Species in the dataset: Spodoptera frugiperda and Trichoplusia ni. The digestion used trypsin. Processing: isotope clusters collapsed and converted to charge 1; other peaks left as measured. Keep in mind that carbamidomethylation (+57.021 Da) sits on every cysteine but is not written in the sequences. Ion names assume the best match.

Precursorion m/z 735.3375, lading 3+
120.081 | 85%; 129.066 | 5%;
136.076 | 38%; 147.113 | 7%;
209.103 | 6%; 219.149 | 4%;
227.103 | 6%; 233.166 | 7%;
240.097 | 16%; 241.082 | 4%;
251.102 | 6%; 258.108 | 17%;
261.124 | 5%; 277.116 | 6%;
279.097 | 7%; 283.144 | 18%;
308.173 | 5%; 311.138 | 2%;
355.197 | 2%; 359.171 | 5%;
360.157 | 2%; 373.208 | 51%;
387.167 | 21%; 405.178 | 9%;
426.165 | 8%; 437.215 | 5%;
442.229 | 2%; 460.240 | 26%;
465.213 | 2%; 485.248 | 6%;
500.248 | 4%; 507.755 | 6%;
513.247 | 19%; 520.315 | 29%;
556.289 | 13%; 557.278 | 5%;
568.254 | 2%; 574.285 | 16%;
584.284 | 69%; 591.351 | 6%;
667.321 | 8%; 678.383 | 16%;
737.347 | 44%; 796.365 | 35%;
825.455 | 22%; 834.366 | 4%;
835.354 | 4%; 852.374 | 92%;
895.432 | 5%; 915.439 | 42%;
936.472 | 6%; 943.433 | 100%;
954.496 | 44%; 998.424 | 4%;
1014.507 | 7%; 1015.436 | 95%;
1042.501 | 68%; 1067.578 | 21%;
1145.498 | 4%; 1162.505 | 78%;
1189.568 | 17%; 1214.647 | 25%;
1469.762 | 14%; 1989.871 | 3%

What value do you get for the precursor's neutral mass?
Mass (neutral) 2202.991 Da, computed as (m/z − 1.00728) × 3.

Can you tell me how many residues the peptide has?
The peptide is 18 residues long.

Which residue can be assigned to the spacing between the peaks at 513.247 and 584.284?
The two peaks differ by 71.037; this matches alanine (A), residue mass 71.037.

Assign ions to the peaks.
imm(F) (120.081), imm(Y) (136.076), y1 (147.113), internal HA (209.103), internal PE (227.103), internal YD-CO (251.102), b2 (277.116), internal YD (279.097), internal FY-CO (283.144), internal VHA (308.173), internal FY (311.138), y3-H2O (355.197), internal PDF (360.157), y3 (373.208), internal FYD (426.165), internal EVHA (437.215), y4-H2O (442.229), y4 (460.240), a4 (485.248), b4 (513.247), a5 (556.289), internal FVFY (557.278), y5 (574.285), b5 (584.284), y6 (737.347), b7 (796.365), y7-H2O (834.366), y7-NH3 (835.354), y7 (852.374), a8 (915.439), b8 (943.433), a9 (1014.507), y8 (1015.436), b9 (1042.501), y9 (1162.505), b10 (1189.568)

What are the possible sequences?
#1 FEVHAPDFVFYDYNSPEK [very high]

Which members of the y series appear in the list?
y1, y3, y4, y5, y6, y7, y8 and y9.

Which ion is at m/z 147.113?
The signal at m/z 147.113 is annotated y1: the last residue (K), charge 1+.

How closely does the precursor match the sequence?
Calc. m/z 735.3372, error +0.4 ppm.

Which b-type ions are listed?
b2, b4, b5, b7, b8, b9 and b10.